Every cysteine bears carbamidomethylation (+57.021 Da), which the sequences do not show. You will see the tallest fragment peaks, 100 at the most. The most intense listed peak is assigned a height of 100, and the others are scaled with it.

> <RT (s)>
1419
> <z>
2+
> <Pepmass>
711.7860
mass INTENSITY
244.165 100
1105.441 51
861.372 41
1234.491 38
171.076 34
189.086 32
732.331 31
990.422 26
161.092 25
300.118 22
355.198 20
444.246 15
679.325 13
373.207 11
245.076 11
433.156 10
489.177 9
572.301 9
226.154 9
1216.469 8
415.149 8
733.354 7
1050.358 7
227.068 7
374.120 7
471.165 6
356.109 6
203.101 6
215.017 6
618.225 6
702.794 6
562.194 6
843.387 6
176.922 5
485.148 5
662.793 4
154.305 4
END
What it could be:
#1 STEDEECQAEPK (99%)
Molecular formula: C55H87N15O27S | Matched intensity: 87% | Bond coverage: 9 of 11 | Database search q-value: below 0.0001
Identified fragments: [(161.09, "a2"), (171.08, "b2-H2O"), (189.09, "b2"), (226.15, "y2-H2O"), (244.17, "y2"), (245.08, "int(ED)"), (300.12, "b3-H2O"), (355.20, "y3-H2O"), (356.11, "int(EDE-H2O)"), (373.21, "y3"), (374.12, "int(EDE)"), (415.15, "b4-H2O"), (433.16, "b4"), (444.25, "y4"), (489.18, "int(ECQA)"), (562.19, "b5"), (572.30, "y5"), (732.33, "y6"), (861.37, "y7"), (990.42, "y8"), (1050.36, "b9"), (1105.44, "y9"), (1216.47, "y10-H2O"), (1234.49, "y10")]

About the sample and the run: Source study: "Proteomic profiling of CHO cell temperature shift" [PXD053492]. The sample derives from Cricetulus griseus. Experimental condition: strain: CHO-K1 (monoclonal antibody producing); material: cells; medium: SFM-II; treatment: 37 °C (no shift). Proteolysis: trypsin. Instrument: Orbitrap Eclipse; fragmentation: HCD.